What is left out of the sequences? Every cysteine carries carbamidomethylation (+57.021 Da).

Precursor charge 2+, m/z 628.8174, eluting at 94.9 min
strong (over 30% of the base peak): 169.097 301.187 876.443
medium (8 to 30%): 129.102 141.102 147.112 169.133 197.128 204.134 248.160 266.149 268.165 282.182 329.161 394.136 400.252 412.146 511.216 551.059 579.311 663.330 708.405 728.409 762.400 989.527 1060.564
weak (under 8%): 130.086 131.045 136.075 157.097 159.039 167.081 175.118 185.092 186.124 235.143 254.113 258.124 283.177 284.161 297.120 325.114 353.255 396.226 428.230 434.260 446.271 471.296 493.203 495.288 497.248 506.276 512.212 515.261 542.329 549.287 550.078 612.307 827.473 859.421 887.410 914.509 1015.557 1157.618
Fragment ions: y1 +K = 147.11, y2 +G = 204.13, y3 +P = 301.19, y4 +V = 400.25, y5 +A = 471.30, y6 +A = 542.33, y7 +W = 728.41, y8 +V = 827.47, y9 +S = 914.51, b1 +[+43.0058]-D = 159.04, y1-H2O = 129.10, y1-NH3 = 130.09, y2-H2O = 186.12, y3-H2O = 283.18, y3-NH3 = 284.16, b3-H2O = 325.11, b4-H2O = 412.15, b5-H2O = 511.22, a1 = 131.05, AVP internal = 268.17, WAA internal = 329.16, VWAA internal = 428.23
Likeliest peptide: [+43.0058]-DSPSVWAAVPGK - 90%
Modified residues: carbamylation on the N-terminus | Elemental formula: C56H85N15O18 | Intensity explained: 38% | Bond coverage: 10 of 11 | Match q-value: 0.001 | Taxon: Homo sapiens | Neutral mass: 1255.620 Da | Order not fixed by the main ion series: S2-P3

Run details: The sample derives from Homo sapiens. Experimental condition: strain: OSU-CLL; material: cells; treatment: alkyne-tagged analog 19; time: 2 h; extract: click-chemistry biotin azide streptavidin pull-down, tryptic digest. Proteins were digested with trypsin. Mass spectrometer Orbitrap Fusion Lumos, fragmentation HCD.